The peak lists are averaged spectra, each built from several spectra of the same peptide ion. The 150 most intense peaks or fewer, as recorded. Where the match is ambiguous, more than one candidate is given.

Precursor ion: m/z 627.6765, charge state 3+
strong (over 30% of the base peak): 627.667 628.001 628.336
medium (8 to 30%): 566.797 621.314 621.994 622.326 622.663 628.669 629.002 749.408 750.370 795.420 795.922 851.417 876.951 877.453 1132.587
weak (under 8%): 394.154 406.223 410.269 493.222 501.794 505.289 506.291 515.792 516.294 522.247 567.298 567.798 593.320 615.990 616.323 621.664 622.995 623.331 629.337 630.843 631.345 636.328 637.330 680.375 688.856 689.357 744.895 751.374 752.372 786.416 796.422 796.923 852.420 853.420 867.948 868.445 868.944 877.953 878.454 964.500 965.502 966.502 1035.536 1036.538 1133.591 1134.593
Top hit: KYTEVKPALTNMVSATK
Confidence in the match: 0.99
Other contenders: none in contention
Mods: none
Chemical formula: C83H141N21O26S
Calculated mass: 1880.0077 Da
Intensity explained: 96%
Backbone bonds with an ion: 14 of 16
Order not shown by the fragments: S14-T16
Annotation: 406.223 y4, 505.289 y5, 636.328 y6, 750.370 y7, 851.417 y8, 964.500 y9, 1035.536 y10, 1132.587 y11, 566.797 y11(2+), 630.843 y12(2+), 680.375 y13(2+), 744.895 y14(2+), 795.420 y15(2+), 876.951 y16(2+), 522.247 b4, 621.314 b5, 749.408 b6, 515.792 b9(2+), 688.856 b12(2+), 867.948 b16(2+), 786.416 y15-H2O(2+), 593.320 a5, 621.664 precursor-H2O(3+), 621.994 precursor-NH3(3+), 627.667 precursor(3+), 394.154 internal YTE, 410.269 internal KPAL, 493.222 internal YTEV, 506.291 y5 13C, 516.294 b9(2+) 13C, 567.298 y11(2+) 13C, 567.798 y11(2+) 13C2, 622.326 precursor-NH3(3+) 13C, 622.663 precursor-NH3(3+) 13C2, 622.995 precursor-NH3(3+) 13C3, 628.001 precursor(3+) 13C, 628.336 precursor(3+) 13C2, 628.669 precursor(3+) 13C3, 631.345 y12(2+) 13C, 637.330 y6 13C, 689.357 b12(2+) 13C, 751.374 y7 13C, 752.372 y7 13C2, 795.922 y15(2+) 13C, 796.422 y15(2+) 13C2, 796.923 y15(2+) 13C3, 852.420 y8 13C, 853.420 y8 13C2, 868.445 b16(2+) 13C, 868.944 b16(2+) 13C2, 877.453 y16(2+) 13C, 877.953 y16(2+) 13C2, 878.454 y16(2+) 13C3, 965.502 y9 13C, 966.502 y9 13C2, 1036.538 y10 13C, 1133.591 y11 13C, 1134.593 y11 13C2

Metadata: The sample is from Zea mays. Precursors were fragmented using CID.